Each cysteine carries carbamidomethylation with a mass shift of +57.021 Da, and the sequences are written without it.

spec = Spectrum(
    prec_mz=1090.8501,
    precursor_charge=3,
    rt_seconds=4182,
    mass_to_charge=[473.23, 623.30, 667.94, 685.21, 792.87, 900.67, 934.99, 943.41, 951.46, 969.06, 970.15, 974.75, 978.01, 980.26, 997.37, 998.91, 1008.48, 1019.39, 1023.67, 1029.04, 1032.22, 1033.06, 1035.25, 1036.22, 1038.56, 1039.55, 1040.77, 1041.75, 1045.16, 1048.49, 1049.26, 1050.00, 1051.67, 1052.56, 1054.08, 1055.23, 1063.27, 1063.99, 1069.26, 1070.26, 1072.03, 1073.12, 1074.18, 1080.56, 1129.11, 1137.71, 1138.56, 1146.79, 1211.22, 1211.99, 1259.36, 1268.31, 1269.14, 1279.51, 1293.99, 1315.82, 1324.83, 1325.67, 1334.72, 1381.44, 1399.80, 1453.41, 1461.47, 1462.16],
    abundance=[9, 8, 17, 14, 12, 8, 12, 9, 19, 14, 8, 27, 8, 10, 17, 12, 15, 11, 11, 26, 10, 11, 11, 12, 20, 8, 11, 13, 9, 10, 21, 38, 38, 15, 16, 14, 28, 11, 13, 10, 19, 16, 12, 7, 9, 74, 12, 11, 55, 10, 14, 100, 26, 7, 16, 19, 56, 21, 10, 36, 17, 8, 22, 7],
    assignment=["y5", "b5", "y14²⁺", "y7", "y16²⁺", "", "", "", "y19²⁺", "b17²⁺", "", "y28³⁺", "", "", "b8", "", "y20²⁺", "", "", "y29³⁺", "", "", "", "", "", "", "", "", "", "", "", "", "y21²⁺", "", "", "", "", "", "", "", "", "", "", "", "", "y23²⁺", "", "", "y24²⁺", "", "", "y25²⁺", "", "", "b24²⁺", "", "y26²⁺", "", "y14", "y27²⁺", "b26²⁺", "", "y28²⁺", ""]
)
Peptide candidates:
* DAYCLLNFGDSITTDHISPAGSIHPDSPAAK (prob. 99%)
Monoisotopic mass: 3269.5299 Da; Precursor error: -0.4 ppm; Share of listed intensity explained: 51%; Cleavages seen: 14 of 30; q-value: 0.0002; Observed mass: 3269.528 Da

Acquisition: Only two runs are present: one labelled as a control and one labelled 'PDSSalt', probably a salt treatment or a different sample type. Digestion of the proteins employed trypsin. Fragmentation type: CID. Fragment tolerance: 0.5 m/z.